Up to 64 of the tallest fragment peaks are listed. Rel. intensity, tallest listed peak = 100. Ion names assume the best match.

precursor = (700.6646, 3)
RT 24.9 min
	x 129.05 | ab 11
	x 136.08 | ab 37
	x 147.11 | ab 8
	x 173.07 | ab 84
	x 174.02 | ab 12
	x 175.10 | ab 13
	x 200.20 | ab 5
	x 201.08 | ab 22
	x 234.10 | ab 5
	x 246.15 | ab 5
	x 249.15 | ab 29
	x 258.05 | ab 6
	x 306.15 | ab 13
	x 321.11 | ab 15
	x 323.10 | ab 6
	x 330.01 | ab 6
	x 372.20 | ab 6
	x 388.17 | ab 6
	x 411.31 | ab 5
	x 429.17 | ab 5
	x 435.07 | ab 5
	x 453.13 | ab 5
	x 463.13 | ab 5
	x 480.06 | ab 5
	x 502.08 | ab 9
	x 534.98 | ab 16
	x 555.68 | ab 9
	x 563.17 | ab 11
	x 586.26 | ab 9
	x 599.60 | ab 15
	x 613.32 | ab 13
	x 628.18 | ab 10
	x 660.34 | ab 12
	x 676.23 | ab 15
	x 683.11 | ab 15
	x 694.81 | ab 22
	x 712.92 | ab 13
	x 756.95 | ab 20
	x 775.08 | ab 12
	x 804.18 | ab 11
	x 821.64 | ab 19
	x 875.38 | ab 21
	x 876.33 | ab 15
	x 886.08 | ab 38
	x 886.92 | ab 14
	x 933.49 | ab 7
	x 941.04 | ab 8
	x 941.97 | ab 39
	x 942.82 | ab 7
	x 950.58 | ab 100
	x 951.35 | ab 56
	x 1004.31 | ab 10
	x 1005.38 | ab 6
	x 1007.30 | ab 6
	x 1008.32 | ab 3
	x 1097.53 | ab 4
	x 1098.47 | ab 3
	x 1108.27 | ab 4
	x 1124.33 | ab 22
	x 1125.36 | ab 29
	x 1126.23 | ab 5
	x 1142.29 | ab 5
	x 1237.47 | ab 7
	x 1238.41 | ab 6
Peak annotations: 175.10 (y1 +R) | 306.15 (y2 +M) | 435.07 (y3 +E) | 563.17 (y4 +Q) | 676.23 (y5 +I) | 875.38 (y7 +AQ) | 1004.31 (y8 +E) | 756.95 (y12(2+)) | 821.64 (y13(2+) +E) | 886.08 (y14(2+) +E) | 950.58 (y15(2+) +E) | 201.08 (b2 +SI) | 330.01 (b3 +E) | 480.06 (b8(2+)) | 613.32 (b10(2+) +HE) | 712.92 (b12(2+) +AQ) | 173.07 (a2) | 628.18 (y10(2+) or y15-H2O(3+)) | 694.81 (prec-H2O(3+)) | 876.33 (y7 iso1) | 1005.38 (y8 iso1)
Candidate sequences:
* SIEEETRNHEAQIQEMR: 99%
PTMs: none
Elemental formula: C84H138N28O33S
Theoretical neutral mass: 2098.9702 Da
Precursor error: +0.9 ppm
Matched intensity: 48%
Neutral mass: 2098.972 Da
Order taken from the database: S1-I2, T6-N8, A11-Q12

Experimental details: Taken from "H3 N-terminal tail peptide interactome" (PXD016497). Sample source (organism): Xenopus laevis. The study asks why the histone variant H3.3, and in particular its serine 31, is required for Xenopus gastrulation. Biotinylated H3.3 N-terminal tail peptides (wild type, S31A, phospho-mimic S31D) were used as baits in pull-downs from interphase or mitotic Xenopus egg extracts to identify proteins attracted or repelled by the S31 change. Experimental condition: material: egg extract; extract: biotinylated H3.3 N-terminal tail peptide pull-down, streptavidin beads. Digestion protease: trypsin. Acquisition: HCD on Orbitrap Fusion. Fragment tolerance: 0.5 m/z.